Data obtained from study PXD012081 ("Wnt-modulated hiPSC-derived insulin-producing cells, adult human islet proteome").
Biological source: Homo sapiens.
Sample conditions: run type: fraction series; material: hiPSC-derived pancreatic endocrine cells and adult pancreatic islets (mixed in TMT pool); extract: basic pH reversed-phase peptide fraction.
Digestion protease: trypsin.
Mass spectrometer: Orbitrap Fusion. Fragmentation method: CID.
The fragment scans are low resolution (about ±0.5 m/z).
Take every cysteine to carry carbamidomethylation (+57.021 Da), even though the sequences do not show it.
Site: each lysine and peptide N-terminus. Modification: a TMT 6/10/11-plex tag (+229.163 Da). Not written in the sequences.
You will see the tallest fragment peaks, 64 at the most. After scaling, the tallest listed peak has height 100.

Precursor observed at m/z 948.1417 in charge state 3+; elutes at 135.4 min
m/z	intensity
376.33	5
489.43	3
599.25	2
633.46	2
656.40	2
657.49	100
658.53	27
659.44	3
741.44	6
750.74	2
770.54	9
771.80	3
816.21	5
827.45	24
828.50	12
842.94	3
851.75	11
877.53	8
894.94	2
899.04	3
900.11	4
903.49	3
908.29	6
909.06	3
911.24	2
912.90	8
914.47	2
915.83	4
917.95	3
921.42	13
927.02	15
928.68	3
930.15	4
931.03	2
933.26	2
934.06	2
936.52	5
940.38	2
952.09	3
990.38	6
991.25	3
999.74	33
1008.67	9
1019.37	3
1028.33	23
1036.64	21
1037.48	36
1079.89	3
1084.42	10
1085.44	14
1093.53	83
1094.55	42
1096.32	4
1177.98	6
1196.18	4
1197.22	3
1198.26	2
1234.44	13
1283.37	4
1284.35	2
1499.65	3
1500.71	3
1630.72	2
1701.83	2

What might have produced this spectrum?
QDM[+15.9949]EQAM[+15.9949]TSSEMANSLGLPALK (fairly high)

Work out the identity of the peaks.
657.49: y4; 1093.53: b18^2; 999.74: b16-H2O^2; 658.53: y4 13C; 827.45: y6; 1234.44: b21^2 or y21-H2O^2; 828.50: y6 13C; 851.75: b13^2; 1084.42: b18-H2O^2; 770.54: y5; 1008.67: b16^2; 877.53: b5; 741.44: b11-H2O^2; 376.33: y1; 1283.37: b9; 952.09: b15^2; 489.43: y2; 1499.65: b11; 1500.71: b11 13C; 1701.83: b13; 1284.35: b9 13C; 1630.72: b12

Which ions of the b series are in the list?
b5, b9, b11, b12, b13, b15, b16 and b18.

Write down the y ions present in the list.
y1, y2, y4, y5 and y6.